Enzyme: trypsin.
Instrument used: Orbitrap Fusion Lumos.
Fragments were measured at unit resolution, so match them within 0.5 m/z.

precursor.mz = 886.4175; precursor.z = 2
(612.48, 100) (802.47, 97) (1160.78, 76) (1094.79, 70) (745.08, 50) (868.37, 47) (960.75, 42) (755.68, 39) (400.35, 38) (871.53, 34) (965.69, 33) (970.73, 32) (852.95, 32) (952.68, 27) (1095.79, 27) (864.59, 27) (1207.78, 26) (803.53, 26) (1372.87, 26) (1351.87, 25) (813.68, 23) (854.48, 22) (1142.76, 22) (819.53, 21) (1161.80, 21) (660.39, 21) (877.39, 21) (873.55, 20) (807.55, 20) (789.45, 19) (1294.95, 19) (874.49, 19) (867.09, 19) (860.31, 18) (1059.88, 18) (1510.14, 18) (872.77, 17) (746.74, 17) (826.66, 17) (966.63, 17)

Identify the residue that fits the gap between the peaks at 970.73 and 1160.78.
A gap of 190.05 fits tryptophan (W) with oxidation to kynurenine, residue mass 190.07.

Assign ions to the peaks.
y_3 = 400.35, y_5 = 612.48, y_6 = 802.47, y_7 = 965.69, y_8 = 1094.79, y_9 = 1207.78, y_10 = 1294.95, y_11 = 1351.87, y_13^2 = 755.68, b_8 = 807.55, b_9 = 970.73, b_10 = 1160.78, b_12 = 1372.87, y_13-H2O^2 = 746.74, b_9-H2O = 952.68, b_10-H2O = 1142.76, precursor-H2O^2 = 877.39, y_6 iso1 = 803.53, y_7 iso1 = 966.63, y_8 iso1 = 1095.79, b_10 iso1 = 1161.80

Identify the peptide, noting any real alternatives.
YVSAGSIEYW(+3.99)PDPQR (90%)

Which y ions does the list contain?
y3, y5, y6, y7, y8, y9, y10, y11 and y13.